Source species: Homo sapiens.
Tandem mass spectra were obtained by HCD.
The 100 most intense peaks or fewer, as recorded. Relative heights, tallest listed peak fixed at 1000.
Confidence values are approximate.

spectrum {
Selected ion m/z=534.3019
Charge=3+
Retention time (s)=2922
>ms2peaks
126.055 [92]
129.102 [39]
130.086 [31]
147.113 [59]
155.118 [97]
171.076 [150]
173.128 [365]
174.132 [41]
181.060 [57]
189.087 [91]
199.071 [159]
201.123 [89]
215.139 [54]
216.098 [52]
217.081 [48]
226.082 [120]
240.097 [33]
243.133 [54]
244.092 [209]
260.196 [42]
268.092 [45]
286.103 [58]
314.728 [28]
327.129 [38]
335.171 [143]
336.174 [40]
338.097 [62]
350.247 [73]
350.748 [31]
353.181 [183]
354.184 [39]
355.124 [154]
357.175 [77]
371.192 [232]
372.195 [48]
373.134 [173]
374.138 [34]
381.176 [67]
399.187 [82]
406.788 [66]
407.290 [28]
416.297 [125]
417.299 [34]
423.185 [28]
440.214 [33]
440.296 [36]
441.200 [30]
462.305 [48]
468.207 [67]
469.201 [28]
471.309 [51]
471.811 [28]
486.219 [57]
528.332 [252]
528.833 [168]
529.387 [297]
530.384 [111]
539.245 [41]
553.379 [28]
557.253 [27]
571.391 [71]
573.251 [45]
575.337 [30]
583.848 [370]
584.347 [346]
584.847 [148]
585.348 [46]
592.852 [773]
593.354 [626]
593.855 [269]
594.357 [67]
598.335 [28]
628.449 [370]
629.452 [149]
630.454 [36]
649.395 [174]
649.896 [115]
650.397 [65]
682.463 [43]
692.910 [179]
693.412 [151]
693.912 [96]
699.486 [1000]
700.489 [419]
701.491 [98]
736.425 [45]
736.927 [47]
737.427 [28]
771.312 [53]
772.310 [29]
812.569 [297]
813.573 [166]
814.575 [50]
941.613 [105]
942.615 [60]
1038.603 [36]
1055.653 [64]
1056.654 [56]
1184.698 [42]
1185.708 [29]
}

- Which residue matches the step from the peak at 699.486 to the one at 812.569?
  The step is 113.083; leucine or isoleucine (L/I) has residue mass 113.084 and matches it.

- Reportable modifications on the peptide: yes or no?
  Modifications to report: none.

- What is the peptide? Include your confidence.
  - ESSIENEIAVLRKI | firm

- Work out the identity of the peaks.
  260.196 -> y2 | 416.297 -> y3 | 529.387 -> y4 | 628.449 -> y5 | 314.728 -> y5²⁺ | 699.486 -> y6 | 350.247 -> y6²⁺ | 812.569 -> y7 | 406.788 -> y7²⁺ | 941.613 -> y8 | 471.309 -> y8²⁺ | 1055.653 -> y9 | 528.332 -> y9²⁺ | 1184.698 -> y10 | 592.852 -> y10²⁺ | 649.395 -> y11²⁺ | 692.910 -> y12²⁺ | 736.425 -> y13²⁺ | 217.081 -> b2 | 682.463 -> y6-NH3 | 462.305 -> y8-H2O²⁺ | 583.848 -> y10-H2O²⁺ | 199.071 -> b2-H2O | 286.103 -> b3-H2O | 399.187 -> b4-H2O | 771.312 -> b7-H2O | 189.087 -> a2 | 173.128 -> int SI-CO | 201.123 -> int SI | 215.139 -> int IE-CO | 216.098 -> int EN-CO | 226.082 -> int EN-H2O | 243.133 -> int IE | 244.092 -> int EN | 355.124 -> int ENE-H2O | 357.175 -> int IEN | 373.134 -> int ENE | 440.296 -> int AVLR | 486.219 -> int IENE | 174.132 -> int SI-CO 13C | 350.748 -> y6²⁺ 13C | 374.138 -> int ENE 13C | 407.290 -> y7²⁺ 13C | 417.299 -> y3 13C | 471.811 -> y8²⁺ 13C | 528.833 -> y9²⁺ 13C | 584.347 -> y10-H2O²⁺ 13C | 584.847 -> y10-H2O²⁺ 13C2 | 585.348 -> y10-H2O²⁺ 13C3 | 593.354 -> y10²⁺ 13C | 593.855 -> y10²⁺ 13C2 | 594.357 -> y10²⁺ 13C3 | 629.452 -> y5 13C | 630.454 -> y5 13C2 | 649.896 -> y11²⁺ 13C | 650.397 -> y11²⁺ 13C2 | 693.412 -> y12²⁺ 13C | 693.912 -> y12²⁺ 13C2 | 700.489 -> y6 13C | 701.491 -> y6 13C2 | 736.927 -> y13²⁺ 13C | 737.427 -> y13²⁺ 13C2 | 772.310 -> b7-H2O 13C | 813.573 -> y7 13C | 814.575 -> y7 13C2 | 942.615 -> y8 13C | 1056.654 -> y9 13C | 1185.708 -> y10 13C

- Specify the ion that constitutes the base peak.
  What appears at m/z 699.486 is y6, namely the last 6 residues (AVLRKI), charge 1+.

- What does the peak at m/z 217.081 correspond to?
  The signal at m/z 217.081 corresponds to b2, namely the first 2 residues (ES), charge 1+.